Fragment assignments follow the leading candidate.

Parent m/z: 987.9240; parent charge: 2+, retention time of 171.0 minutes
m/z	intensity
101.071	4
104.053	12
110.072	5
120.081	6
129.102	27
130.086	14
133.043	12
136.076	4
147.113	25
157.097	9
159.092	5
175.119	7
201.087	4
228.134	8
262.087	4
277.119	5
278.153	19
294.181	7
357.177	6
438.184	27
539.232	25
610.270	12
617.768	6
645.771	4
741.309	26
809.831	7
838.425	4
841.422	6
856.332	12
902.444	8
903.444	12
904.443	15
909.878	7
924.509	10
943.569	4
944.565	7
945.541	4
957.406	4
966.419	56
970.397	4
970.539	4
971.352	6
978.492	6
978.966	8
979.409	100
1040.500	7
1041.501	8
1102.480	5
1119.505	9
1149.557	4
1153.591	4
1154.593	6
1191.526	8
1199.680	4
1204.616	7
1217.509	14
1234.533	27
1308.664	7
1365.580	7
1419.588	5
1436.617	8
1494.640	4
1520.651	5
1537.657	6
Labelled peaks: y1 +K = 147.113; y2 +M = 278.153; y3 +C(cam) = 438.184; y4 +T = 539.232; y5 +A = 610.270; y6 +M = 741.309; y7 +D = 856.332; y10++ +RYD = 645.771; y13++ +QAE = 809.831; y15++ +AE = 909.878; b1 +(carb)-L = 157.097; b2 +A = 228.134; b3 +E = 357.177; b7 = 841.422; b9 +YD = 1119.505; b10 +D = 1234.533; b10++ = 617.768; b11 +M = 1365.580; b12 +A = 1436.617; b13 +T = 1537.657; y1-NH3 = 130.086; b9-NH3 = 1102.480; b10-NH3 = 1217.509; a1 = 129.102; precursor-NH3++ = 979.409; internal AE = 201.087; internal TC(cam) = 262.087; Imm-Q = 101.071; Imm-M = 104.053; Imm-C(cam) = 133.043; Imm-Y = 136.076
Best match: (carb)-LAEQAERYDDMATC(cam)MK
Reliability: high
Other contenders: -
Mods: carbamylation on the N-terminus and carbamidomethylation on C14; Molecular formula: C79H127N23O30S3; Monoisotopic mass: 1973.8281 Da; Mass error: +2.7 ppm; Intensity explained: 64%; From protein: 14-3-3 protein theta (YWHAQ, P27348); Protein positions: 12-27; Taxon: Homo sapiens

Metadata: Sampled organism(s): Homo sapiens. Conditions of this sample: material: cell line; strain: SNU119. The protease here was trypsin. Ion dissociation was performed by HCD.